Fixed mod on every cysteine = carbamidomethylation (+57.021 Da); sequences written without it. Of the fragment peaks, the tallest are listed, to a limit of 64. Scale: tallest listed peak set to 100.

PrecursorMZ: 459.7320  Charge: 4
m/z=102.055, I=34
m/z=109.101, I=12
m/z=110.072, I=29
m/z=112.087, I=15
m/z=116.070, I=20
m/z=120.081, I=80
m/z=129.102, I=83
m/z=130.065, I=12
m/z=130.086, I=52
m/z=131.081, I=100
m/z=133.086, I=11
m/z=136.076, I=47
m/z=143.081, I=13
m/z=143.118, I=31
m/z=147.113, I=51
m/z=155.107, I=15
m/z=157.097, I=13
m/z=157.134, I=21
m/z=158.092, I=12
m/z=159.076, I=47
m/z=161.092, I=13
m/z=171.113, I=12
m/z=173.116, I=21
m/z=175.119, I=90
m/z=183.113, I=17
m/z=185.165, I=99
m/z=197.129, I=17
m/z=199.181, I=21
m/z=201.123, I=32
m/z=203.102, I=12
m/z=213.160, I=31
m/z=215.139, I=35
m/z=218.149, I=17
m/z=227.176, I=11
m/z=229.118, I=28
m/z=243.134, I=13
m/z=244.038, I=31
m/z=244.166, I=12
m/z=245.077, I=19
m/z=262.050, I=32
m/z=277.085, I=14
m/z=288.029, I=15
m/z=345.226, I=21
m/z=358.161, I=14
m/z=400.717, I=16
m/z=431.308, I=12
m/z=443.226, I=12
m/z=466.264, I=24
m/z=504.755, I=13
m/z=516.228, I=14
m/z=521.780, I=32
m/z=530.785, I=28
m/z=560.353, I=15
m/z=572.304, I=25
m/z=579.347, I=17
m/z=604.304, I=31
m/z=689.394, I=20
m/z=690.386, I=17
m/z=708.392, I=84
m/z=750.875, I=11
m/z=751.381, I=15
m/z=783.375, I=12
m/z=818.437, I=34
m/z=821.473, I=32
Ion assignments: y1 at 175.119; y3 at 431.308; y4 at 560.353; y5 at 689.394; y6 at 818.437; y7(2+) at 466.264; y8(2+) at 530.785; y9(2+) at 604.304; b2 at 159.076; b5 at 516.228; y1-17 at 158.092; y6-18(2+) at 400.717; y8-18(2+) at 521.780; y9-64(2+) at 572.304; a2 at 131.081; a3 at 244.166; int(LDE) at 358.161; imm(E) at 102.055; imm(R-17) at 112.087
ID: SALDEIM(ox)EIEEEKKR
Estimated confidence: secure, 99%
Mods: oxidation on M7
Formula: C76H130N20O30S
Theoretical neutral mass: 1834.8982 Da
Intensity explained: 32%
Bond coverage: 10 of 14
Organism: Homo sapiens
Neutral mass: 1834.899 Da

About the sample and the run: The sample was sourced from Homo sapiens. Conditions of this sample: strain: primary erythroid progenitor (CFU-E) cells; material: whole cell lysate; clinical group: healthy donor; treatment: unstimulated, growth factor deprived; method: label-free LC-MS/MS, Q Exactive. Digestion protease: trypsin. The peptide ions were fragmented by HCD.